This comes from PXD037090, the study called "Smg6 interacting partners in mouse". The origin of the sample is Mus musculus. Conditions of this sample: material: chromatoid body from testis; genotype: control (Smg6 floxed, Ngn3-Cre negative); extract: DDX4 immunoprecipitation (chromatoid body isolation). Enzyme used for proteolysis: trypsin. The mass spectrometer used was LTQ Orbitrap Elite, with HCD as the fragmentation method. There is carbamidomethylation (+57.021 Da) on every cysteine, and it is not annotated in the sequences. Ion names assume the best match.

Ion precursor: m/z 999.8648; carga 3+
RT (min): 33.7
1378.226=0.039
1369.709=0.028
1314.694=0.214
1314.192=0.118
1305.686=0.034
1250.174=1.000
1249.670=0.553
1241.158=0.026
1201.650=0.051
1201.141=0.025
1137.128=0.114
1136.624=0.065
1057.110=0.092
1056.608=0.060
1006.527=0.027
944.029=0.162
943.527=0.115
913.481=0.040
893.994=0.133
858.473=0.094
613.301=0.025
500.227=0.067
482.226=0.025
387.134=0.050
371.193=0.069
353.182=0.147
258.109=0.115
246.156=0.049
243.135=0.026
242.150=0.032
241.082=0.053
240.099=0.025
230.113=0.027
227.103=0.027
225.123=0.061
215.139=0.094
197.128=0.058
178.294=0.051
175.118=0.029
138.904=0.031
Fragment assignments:
175.118  y1
215.139  a2
225.123  b2-H2O
227.103  internal EP
230.113  internal QE-CO
240.099  internal QE-H2O
242.150  internal LQ
243.135  b2
246.156  y2
258.109  internal QE
353.182  b3-H2O
371.193  b3
387.134  internal PEC
482.226  b4-H2O
613.301  internal PECII
858.473  y14²⁺
893.994  y15²⁺
943.527  y16²⁺
944.029  y16²⁺ isotope
1006.527  y8
1056.608  y18²⁺
1057.110  y18²⁺ isotope
1136.624  y19²⁺
1137.128  y19²⁺ isotope
1201.141  y20²⁺
1201.650  y20²⁺ isotope
1241.158  y21-NH3²⁺
1249.670  y21²⁺
1250.174  y21²⁺ isotope
1305.686  y22-NH3²⁺
1314.192  y22²⁺
1314.694  y22²⁺ isotope
1369.709  y23-NH3²⁺
1378.226  y23²⁺
Peptide call: ELQEPECIIVAPTRELINQIYLEAR (secure, 99%)
Calculated monoisotopic mass: 2996.5641 Da; Precursor mass error: +2.8 ppm; Explained intensity: 93%; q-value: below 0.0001; Precursor neutral mass: 2996.573 Da; Order not shown by the fragments: E1-L2, P12-I17, N18-E23